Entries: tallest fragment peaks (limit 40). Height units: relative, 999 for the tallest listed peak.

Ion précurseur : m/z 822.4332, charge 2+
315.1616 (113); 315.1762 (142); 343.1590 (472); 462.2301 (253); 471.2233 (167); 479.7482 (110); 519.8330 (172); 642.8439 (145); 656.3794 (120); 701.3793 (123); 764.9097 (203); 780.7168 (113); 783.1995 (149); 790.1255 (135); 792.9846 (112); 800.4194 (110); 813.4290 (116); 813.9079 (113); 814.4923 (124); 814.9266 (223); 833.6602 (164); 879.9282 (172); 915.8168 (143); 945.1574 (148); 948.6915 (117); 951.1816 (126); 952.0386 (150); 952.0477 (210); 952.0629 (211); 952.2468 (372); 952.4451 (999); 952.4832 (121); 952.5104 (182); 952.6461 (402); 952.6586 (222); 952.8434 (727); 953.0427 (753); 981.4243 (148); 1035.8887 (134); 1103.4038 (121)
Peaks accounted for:
343.1590: b4
462.2301: y4
642.8439: y12-NH3++
656.3794: y6-H2O
764.9097: y15++
813.4290: precursor-H2O++
813.9079: precursor-NH3++
952.4832: b10-H2O
Putative peptide: DGGLIGAEEKVINSKN [uncertain]
Precursor neutral mass: 1642.852 Da

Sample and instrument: The sample comes from Mus musculus. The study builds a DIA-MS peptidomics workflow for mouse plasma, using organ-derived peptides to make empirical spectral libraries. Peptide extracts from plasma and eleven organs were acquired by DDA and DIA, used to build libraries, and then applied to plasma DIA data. These are peptides measured without any protease digest. Data were collected on timsTOF HT.